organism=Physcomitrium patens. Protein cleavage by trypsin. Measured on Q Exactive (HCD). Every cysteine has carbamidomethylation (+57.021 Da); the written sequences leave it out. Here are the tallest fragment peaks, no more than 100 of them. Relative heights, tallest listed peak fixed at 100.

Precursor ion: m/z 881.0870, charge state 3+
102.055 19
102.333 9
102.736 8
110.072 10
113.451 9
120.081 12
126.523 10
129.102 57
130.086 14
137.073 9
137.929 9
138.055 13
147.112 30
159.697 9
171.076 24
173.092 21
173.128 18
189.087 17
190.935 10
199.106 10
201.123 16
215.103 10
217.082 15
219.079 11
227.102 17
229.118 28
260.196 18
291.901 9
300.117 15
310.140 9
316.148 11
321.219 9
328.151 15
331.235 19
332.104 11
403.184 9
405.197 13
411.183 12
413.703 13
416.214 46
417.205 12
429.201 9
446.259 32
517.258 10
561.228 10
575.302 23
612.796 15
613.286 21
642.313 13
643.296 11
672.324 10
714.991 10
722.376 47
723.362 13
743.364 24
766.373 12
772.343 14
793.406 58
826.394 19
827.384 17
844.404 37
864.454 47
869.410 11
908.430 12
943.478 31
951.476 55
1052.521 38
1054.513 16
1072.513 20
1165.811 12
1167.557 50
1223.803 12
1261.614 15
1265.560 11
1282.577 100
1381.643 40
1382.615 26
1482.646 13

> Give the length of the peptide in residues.
Length: 25 residues.

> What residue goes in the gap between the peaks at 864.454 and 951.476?
The spacing comes out at 87.022. That corresponds to serine (S), residue mass 87.032.

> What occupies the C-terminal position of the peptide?
Lysine, written K.

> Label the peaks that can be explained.
m/z 147.112: y1 +K
m/z 260.196: y2 +L
m/z 331.235: y3 +A
m/z 446.259: y4 +D
m/z 575.302: y5 +E
m/z 722.376: y6 +F
m/z 793.406: y7 +A
m/z 864.454: y8 +A
m/z 951.476: y9 +S
m/z 1052.521: y10 +T
m/z 1167.557: y11 +D
m/z 1282.577: y12 +D
m/z 1381.643: y13 +V
m/z 173.092: b2 +AT
m/z 416.214: b4 +KD
m/z 642.313: b6 +PE
m/z 743.364: b7 +T
m/z 844.404: b8 +T
m/z 943.478: b9 +V
m/z 1072.513: b10 +E
m/z 129.102: y1-18
m/z 130.086: y1-17
m/z 1265.560: y12-17
m/z 826.394: b8-18
m/z 827.384: b8-17
m/z 413.703: b8-18^2+
m/z 1054.513: b10-18
m/z 171.076: internal-ST-18
m/z 173.128: internal-TV-28
m/z 189.087: internal-ST
m/z 199.106: internal-PE-28
m/z 201.123: internal-TV
m/z 215.103: internal-VD
m/z 217.082: internal-ES
m/z 227.102: internal-PE
m/z 229.118: internal-VE
m/z 310.140: internal-PET-18
m/z 316.148: internal-VES
m/z 328.151: internal-PET
m/z 403.184: internal-STVD
m/z 102.055: imm. E
m/z 120.081: imm. F

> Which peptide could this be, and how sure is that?
ATKDPETTVESTVDDTSAAFEDALK
Chance of being right: 99%

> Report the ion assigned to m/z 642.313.
m/z 642.313 corresponds to b6, i.e. the first 6 residues (ATKDPE), charge 1+.

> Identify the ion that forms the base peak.
m/z 1282.577 = y12; the last 12 residues (DDTSAAFEDALK), charge 1+.

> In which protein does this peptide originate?
Cyanobacterial aminoacyl-tRNA synthetase CAAD domain-containing protein (LOC112278543, A9S7F4), residues 73 to 97.

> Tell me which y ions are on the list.
y1, y2, y3, y4, y5, y6, y7, y8, y9, y10, y11, y12 and y13.